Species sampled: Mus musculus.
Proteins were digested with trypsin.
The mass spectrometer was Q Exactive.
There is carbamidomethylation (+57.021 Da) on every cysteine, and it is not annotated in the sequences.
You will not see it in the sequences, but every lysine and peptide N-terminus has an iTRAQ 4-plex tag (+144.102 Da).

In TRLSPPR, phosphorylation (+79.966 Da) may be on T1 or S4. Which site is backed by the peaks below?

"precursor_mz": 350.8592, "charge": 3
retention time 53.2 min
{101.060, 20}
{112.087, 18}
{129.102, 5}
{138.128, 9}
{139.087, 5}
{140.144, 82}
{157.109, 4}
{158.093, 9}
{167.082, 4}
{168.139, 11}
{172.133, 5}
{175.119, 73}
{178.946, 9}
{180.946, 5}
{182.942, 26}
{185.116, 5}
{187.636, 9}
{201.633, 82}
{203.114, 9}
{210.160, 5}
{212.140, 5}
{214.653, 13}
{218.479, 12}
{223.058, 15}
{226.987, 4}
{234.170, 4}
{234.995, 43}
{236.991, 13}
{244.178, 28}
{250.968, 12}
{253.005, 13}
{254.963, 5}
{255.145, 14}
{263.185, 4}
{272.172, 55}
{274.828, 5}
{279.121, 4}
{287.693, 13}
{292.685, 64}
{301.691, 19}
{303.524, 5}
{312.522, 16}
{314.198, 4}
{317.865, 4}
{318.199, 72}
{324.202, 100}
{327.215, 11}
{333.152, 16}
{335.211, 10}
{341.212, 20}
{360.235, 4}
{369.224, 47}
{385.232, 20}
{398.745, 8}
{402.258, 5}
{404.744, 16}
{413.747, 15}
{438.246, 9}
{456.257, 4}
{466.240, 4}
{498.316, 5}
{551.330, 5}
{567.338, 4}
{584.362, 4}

The modification must be on S4, not on T1, to fit b2(2+) at 201.633 and b2 at 402.258. Position of the modification: S4. Written out: TRLS(ph)PPR.

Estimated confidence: confident
Interpreted peaks: [(175.119, "y1 +R"), (272.172, "y2 +P"), (369.224, "y3 +P"), (185.116, "y3(2+)"), (402.258, "b2 +TR"), (201.633, "b2(2+)"), (157.109, "y1-H2O"), (158.093, "y1-NH3"), (255.145, "y2-NH3"), (438.246, "y4-H3PO4"), (551.330, "y5-H3PO4"), (385.232, "b2-NH3"), (498.316, "b3-NH3"), (584.362, "b4-H3PO4"), (292.685, "b4-H3PO4(2+)"), (341.212, "b5-H3PO4(2+)"), (318.199, "p-H3PO4(3+)"), (112.087, "imm(R-NH3)")]